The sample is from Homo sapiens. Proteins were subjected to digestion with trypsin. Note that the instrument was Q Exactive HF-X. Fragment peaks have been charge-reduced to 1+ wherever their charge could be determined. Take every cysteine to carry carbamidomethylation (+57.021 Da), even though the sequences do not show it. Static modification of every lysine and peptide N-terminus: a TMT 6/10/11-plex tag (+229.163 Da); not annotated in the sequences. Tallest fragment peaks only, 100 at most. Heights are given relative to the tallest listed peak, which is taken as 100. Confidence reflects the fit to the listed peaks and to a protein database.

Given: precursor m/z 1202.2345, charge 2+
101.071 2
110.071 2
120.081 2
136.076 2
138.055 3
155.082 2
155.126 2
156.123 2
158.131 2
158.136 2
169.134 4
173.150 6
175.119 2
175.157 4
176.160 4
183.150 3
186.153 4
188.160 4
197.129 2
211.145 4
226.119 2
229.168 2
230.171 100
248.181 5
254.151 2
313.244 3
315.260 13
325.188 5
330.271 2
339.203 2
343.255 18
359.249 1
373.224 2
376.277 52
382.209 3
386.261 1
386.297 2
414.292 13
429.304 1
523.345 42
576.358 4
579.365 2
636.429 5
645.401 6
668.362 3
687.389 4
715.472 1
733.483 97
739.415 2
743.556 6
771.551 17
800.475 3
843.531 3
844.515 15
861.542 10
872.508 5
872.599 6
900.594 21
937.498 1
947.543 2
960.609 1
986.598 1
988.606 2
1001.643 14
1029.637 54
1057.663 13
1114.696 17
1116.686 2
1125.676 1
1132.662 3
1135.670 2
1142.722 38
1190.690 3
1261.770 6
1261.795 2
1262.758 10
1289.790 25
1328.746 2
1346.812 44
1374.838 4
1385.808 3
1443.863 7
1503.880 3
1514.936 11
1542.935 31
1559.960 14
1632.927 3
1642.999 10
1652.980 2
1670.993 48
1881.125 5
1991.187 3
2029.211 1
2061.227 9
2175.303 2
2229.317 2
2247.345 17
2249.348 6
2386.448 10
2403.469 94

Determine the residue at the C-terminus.
K = lysine.

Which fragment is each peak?
y1 +K at 376.277 | y2 +F at 523.345 | y3 +L at 636.429 | y4 +P at 733.483 | y5 +Q at 861.542 | y6 +V at 960.609 | y7 +P at 1057.663 | y10 +IFG at 1374.838 | y11 +E at 1503.880 | y12 +E at 1632.927 | y14 +AK at 2061.227 | b1 +I at 343.255 | b2 +A at 414.292 | b3 +K at 771.551 | b4 +E at 900.594 | b5 +E at 1029.637 | b6 +I at 1142.722 | b7 +F at 1289.790 | b7^2+ at 645.401 | b8 +G at 1346.812 | b9 +P at 1443.863 | b10 +V at 1542.935 | b11 +Q at 1670.993 | b13 +PL at 1881.125 | y1-NH3 at 359.249 | y4-H2O at 715.472 | y5-NH3 at 844.515 | y13-H2O^2+ at 986.598 | b11-H2O at 1652.980 | a1 at 315.260 | a2 at 386.297 | a3 at 743.556 | a4 at 872.599 | a5 at 1001.643 | a7 at 1261.795 | a10 at 1514.936 | a11 at 1642.999 | precursor at 2403.469 | internal GP at 155.082 | internal PV-CO at 169.134 | internal PL-CO at 183.150 | internal PV at 197.129 | internal PL at 211.145 | internal QP at 226.119 | internal GPV at 254.151 | internal PVQ at 325.188 | internal QPL at 339.203 | internal GPVQ at 382.209 | internal AK at 429.304 | internal AKEE at 687.389 | immonium Q at 101.071 | immonium F at 120.081 | tag ion at 230.171

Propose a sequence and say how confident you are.
IAKEEIFGPVQPLFK [0.99]

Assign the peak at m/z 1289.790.
m/z 1289.790 = b7; the first 7 residues (IAKEEIF), charge 1+.

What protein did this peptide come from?
Aldehyde dehydrogenase X, mitochondrial (ALDH1B1, P30837), residues 412 to 426.

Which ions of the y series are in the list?
y1, y2, y3, y4, y5, y6, y7, y10, y11, y12 and y14.

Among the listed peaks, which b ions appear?
b1, b2, b3, b4, b5, b6, b7, b8, b9, b10, b11 and b13.